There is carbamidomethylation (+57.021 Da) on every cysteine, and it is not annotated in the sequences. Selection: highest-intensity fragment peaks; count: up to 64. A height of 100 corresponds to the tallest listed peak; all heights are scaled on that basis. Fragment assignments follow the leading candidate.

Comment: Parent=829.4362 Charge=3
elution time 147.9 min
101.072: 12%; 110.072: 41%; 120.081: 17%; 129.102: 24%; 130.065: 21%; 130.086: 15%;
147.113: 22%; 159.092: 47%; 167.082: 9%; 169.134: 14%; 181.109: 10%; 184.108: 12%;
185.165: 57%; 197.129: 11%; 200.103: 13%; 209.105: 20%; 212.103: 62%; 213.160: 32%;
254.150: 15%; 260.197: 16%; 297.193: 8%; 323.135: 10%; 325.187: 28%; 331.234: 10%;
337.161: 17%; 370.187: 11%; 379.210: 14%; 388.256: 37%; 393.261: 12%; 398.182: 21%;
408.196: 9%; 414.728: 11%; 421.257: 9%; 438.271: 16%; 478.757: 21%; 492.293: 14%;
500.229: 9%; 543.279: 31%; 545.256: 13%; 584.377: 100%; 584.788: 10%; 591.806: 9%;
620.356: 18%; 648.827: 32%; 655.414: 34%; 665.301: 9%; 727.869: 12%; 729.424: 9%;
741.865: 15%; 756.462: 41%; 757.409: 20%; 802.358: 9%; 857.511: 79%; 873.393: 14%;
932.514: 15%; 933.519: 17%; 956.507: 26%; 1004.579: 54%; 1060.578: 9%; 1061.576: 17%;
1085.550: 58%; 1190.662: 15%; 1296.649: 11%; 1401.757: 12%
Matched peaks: 147.113 y1 | 260.197 y2 | 331.234 y3 | 388.256 y4 | 584.377 y6 | 655.414 y7 | 756.462 y8 | 857.511 y9 | 1004.579 y10 | 1190.662 y11 | 1401.757 y13 | 213.160 b2 | 421.257 b4 | 492.293 b5 | 620.356 b6 | 757.409 b7 | 379.210 b7^2 | 414.728 b8^2 | 956.507 b9 | 478.757 b9^2 | 1085.550 b10 | 543.279 b10^2 | 591.806 b11^2 | 1296.649 b12 | 648.827 b12^2 | 741.865 b13^2 | 129.102 y1-H2O | 130.086 y1-NH3 | 185.165 a2 | 393.261 a4 | 169.134 internal PV-CO | 181.109 internal AH-CO | 184.108 internal PN-CO | 197.129 internal PV | 200.103 internal AQ | 209.105 internal AH | 212.103 internal PN | 254.150 internal PVG | 325.187 internal APVG | 337.161 internal HAQ | 398.182 internal PNW | 438.271 internal PVGAL | 101.072 immonium Q | 110.072 immonium H | 120.081 immonium F | 159.092 immonium W
Likeliest peptide: IVAHAQHAQEPNWFTTAPVGALK
Confidence: firm, 99%
Mods: none | Calculated monoisotopic mass: 2485.2866 Da | Intensity explained: 85% | Backbone bonds with an ion: 19 of 22 | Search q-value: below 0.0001 | Protein's organism: Bordetella bronchiseptica | Residues the ladder does not order: I1-V2, A3-H4, P18-V19

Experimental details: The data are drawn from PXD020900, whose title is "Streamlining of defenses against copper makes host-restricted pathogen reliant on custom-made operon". Organism of origin: Bordetella bronchiseptica. Sample conditions: material: cells; medium: Stainer-Scholte medium. Protein digestion was performed with trypsin. Recorded on Q Exactive.